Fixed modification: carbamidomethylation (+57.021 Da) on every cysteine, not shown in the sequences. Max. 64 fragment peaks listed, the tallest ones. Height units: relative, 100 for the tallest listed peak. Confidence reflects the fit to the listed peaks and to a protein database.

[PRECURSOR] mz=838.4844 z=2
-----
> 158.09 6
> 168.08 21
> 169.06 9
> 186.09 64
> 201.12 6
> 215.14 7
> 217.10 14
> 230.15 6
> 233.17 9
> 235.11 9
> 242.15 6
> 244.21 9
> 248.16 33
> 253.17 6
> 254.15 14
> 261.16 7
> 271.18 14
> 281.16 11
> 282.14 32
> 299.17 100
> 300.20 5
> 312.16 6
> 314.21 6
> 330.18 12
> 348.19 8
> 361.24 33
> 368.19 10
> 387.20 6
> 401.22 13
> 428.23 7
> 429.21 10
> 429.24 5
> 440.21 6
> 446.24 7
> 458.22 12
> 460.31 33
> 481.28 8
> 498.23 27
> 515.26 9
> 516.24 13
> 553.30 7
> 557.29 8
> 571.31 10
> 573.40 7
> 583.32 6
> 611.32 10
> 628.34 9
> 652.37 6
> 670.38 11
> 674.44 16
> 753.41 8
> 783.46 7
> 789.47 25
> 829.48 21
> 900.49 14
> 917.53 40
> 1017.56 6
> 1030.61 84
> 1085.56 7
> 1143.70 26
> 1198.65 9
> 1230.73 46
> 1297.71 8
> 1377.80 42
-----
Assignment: QGIFSILQDTIVLTK
P(correct): 99%
Runners-up: n/a
Modifications: none
Calculated monoisotopic mass: 1674.9556 Da
Precursor mass error: -0.8 ppm
Matched intensity: 80%
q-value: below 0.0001
Protein: Nucleoporin (EHI_098830, C4M876)
Position in protein: 1156-1170
Organism: Entamoeba histolytica
Order not shown by the fragments: Q1-G2, T14-K15
Peak labels: 299.17 b3 | 1030.61 y9 | 186.09 b2 | 1230.73 y11 | 1377.80 y12 | 917.53 y8 | 361.24 y3 | 248.16 y2 | 460.31 y4 | 282.14 b3-NH3 | 1143.70 y10 | 789.47 y7 | 168.08 b2-H2O | 829.48 p-H2O++ | 674.44 y6 | 900.49 y8-NH3 | 217.10 internal FS-H2O | 271.18 a3 | 516.24 b5-NH3 | 458.22 internal LQDT | 281.16 b3-H2O | 429.21 b4-NH3 | 169.06 b2-NH3 | 628.34 b6-H2O | 1198.65 b11-H2O | 235.11 internal FS | 515.26 b5-H2O | 233.17 internal IF-CO | 1297.71 b12-H2O | 348.19 internal IFS | 1085.56 b10-H2O | 428.23 b4-H2O | 215.14 internal TI | 573.40 y5 | 261.16 internal IF | 446.24 b4 | 158.09 a2 | 230.15 y2-H2O | 242.15 internal LQ | 201.12 internal SI | 314.21 internal SIL

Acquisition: Organism: Entamoeba histolytica HM-1:IMSS. Recorded for this sample: strain: HM-1:IMSS; material: trophozoites; genotype: empty vector (pEhEx-HA mock); treatment: DSP crosslinking; medium: BIS medium; extract: anti-HA co-immunoprecipitation eluate. Protein digestion was performed with trypsin. Spectra were acquired on Orbitrap Fusion Lumos.